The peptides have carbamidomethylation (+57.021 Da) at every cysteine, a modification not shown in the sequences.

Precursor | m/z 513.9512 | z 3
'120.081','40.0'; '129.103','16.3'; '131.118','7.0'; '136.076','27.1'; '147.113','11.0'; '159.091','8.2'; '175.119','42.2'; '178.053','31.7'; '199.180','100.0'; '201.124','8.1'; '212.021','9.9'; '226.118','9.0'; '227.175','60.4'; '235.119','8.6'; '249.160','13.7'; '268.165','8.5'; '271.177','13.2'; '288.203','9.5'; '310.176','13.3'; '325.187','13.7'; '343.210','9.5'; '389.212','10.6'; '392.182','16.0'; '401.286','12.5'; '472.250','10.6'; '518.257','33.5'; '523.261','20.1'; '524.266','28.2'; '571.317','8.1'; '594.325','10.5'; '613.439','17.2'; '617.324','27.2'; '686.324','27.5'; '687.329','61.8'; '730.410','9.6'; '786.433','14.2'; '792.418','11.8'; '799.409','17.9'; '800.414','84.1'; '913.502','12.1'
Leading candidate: VPQVSTPTLVEVS(+27.99)R
Posterior probability: 0.40
Measured neutral mass: 1538.832 Da
Annotated peaks: 175.119 (y1) | 325.187 (b3) | 389.212 (y3) | 518.257 (y4) | 594.325 (b6-18) | 617.324 (y5) | 730.410 (y6) | 792.418 (b8-18)

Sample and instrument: Species: Homo sapiens. Sample conditions: material: cord blood serum; clinical group: HLA-conferred type 1 diabetes risk; time: birth. The digesting enzyme was trypsin. The instrument was Q Exactive HF, and the fragmentation method was HCD.